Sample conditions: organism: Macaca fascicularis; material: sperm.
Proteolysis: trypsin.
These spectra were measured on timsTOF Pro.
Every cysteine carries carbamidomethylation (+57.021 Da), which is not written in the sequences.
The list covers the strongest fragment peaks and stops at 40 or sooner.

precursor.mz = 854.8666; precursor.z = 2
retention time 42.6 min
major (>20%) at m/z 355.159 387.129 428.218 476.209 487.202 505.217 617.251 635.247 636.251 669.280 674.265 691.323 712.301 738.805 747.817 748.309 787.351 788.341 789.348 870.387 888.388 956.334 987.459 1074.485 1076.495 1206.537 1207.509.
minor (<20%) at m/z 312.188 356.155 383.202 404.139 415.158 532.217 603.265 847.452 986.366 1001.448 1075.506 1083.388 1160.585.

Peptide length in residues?
It contains 15 residues.

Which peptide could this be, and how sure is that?
DVASMMSVTLSCDHR (confidence 99%)

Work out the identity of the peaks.
b4-H2O 355.16
y10(2+) 603.27
b6 635.25
y5 674.27
y12(2+) 712.30
y13-H2O(2+) 738.81
y13(2+) 747.82
y6 787.35
y14-H2O(2+) 788.34
y7-H2O 870.39
y7 888.39
y8 987.46
y9 1074.49